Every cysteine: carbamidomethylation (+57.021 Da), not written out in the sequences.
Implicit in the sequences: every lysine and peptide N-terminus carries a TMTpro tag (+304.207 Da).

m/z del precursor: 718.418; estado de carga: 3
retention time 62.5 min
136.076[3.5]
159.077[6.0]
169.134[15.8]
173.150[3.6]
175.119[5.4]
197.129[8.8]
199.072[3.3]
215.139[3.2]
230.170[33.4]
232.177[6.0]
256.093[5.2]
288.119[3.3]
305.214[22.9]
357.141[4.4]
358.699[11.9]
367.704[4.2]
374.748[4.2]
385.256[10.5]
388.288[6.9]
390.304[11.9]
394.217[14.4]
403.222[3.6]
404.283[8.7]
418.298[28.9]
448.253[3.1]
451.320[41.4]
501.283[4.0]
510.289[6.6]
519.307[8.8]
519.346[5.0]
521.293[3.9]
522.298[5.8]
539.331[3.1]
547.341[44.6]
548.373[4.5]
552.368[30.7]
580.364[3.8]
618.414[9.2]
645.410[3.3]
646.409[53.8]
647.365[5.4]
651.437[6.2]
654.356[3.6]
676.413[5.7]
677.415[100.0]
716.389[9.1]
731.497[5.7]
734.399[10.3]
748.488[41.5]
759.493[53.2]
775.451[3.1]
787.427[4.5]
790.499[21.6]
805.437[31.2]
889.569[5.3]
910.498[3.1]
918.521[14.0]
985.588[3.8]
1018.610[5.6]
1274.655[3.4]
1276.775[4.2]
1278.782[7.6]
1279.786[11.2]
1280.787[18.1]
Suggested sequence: VDQSALTGESLPVTK, almost certain
Formula: C82[13C]14H163N19[15N]4O31; Theoretical neutral mass: 2152.2236 Da; Matched intensity: 30%; Precursor neutral mass: 2152.232 Da; Order not shown by the fragments: T7-G8, E9-L11
Peak annotations:
internal TGE 288.119
cleaved tag 305.214
y4 2+ 374.748
b1 404.283
y1 451.320
b2 519.307
y7 2+ 539.331
y2 552.368
b3 647.365
y3 651.437
b4-H2O 716.389
b4 734.399
y4 748.488
b5-H2O 787.427
b5 805.437
b6 918.521
b10-H2O 1274.655

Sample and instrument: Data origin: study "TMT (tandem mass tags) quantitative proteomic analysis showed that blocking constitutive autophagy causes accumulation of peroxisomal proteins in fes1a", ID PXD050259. Species sampled: Arabidopsis thaliana. Sample details: material: seedlings; medium: MS solid medium. The protease here was trypsin. Acquired on Q Exactive HF with HCD.